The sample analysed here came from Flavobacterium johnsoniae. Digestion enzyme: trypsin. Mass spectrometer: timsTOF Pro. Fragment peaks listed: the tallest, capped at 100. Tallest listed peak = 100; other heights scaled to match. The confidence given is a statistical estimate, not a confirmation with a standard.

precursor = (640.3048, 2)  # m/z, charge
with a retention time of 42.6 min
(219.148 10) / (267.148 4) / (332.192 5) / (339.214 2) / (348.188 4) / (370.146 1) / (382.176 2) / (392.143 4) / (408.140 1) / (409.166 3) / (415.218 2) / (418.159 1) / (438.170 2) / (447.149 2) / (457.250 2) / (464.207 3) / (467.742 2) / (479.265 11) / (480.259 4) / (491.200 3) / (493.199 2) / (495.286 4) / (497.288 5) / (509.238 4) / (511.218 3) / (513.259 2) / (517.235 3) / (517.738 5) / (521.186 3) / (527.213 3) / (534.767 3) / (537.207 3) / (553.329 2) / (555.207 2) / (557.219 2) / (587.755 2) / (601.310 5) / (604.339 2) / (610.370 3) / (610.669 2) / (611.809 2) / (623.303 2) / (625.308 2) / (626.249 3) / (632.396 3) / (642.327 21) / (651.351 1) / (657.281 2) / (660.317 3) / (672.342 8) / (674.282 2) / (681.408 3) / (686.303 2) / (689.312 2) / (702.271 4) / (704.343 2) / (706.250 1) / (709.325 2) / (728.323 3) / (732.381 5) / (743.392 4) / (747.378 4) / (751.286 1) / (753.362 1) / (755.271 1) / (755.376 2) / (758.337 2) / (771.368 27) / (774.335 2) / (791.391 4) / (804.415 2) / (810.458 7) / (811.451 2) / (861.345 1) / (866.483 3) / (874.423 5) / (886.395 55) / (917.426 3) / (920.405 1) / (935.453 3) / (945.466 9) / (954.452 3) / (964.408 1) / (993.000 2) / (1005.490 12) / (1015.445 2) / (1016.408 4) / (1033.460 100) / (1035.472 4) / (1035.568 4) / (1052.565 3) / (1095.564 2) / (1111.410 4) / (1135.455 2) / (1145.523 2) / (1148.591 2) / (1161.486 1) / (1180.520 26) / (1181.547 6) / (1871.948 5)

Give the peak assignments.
{"y3": 332.192, "y4": 479.265, "y5": 642.327, "y6": 771.368, "y7": 886.395, "y8": 1033.460, "y8^2": 517.235, "y9": 1180.520, "b4": 509.238, "y5-NH3": 625.308, "y6-H2O": 753.362, "y8-H2O": 1015.445, "a2": 219.148, "int(YFA)": 382.176, "int(FDE)": 392.143, "int(DEY)": 408.140, "int(EYFA)": 511.218, "int(FDEY)": 555.207}

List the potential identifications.
VFFDEYFANK
Posterior probability: 0.99

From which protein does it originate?
ASCH domain-containing protein (Fjoh_3659, A5FDQ4), residues 78 to 87.

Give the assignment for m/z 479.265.
m/z: 479.265 | Ion: y4 | Description: the last 4 residues (FANK), charge 1+

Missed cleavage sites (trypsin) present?
No.